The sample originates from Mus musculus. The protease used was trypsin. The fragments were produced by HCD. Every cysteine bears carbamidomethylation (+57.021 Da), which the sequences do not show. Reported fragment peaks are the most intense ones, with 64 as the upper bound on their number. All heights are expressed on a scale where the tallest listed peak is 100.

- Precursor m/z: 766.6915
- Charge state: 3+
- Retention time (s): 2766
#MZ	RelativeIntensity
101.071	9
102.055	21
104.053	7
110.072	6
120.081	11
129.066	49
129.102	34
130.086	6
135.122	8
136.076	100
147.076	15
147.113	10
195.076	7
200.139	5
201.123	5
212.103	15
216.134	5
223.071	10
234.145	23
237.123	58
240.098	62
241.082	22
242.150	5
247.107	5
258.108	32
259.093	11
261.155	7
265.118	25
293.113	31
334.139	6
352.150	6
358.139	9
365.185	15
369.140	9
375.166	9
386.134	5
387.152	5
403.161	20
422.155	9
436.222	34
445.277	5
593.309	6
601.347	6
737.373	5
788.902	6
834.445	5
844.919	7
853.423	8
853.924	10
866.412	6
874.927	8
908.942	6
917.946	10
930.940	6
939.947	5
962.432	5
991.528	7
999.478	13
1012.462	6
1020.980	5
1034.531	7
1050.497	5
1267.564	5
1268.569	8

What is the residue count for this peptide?
Length: 19 residues.

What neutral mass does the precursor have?
With 1.00728 as the proton mass, (m/z − 1.00728) × 3 = 2297.053 Da.

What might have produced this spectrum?
EQYEEEQEAKAELQR(cit)AMSK (strong)

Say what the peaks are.
147.113: y1
234.145: y2
365.185: y3
436.222: y4
593.309: y5
834.445: y7
1034.531: y9
874.927: y15++
1020.980: y17++
258.108: b2
129.102: y1-H2O
130.086: y1-NH3
216.134: y2-H2O
737.373: y13-NH3++
866.412: y15-NH3++
930.940: y16-NH3++
1012.462: y17-NH3++
240.098: b2-H2O
241.082: b2-NH3
403.161: b3-H2O
102.055: a1
200.139: internal-AK
242.150: internal-LQ
259.093: internal-EE
265.118: internal-YE-CO
293.113: internal-YE
369.140: internal-EEQ-H2O
387.152: internal-EEQ
422.155: internal-YEE
101.071: Q immonium
104.053: M immonium
136.076: Y immonium

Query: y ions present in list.
y1, y2, y3, y4, y5, y7, y9, y15 and y17.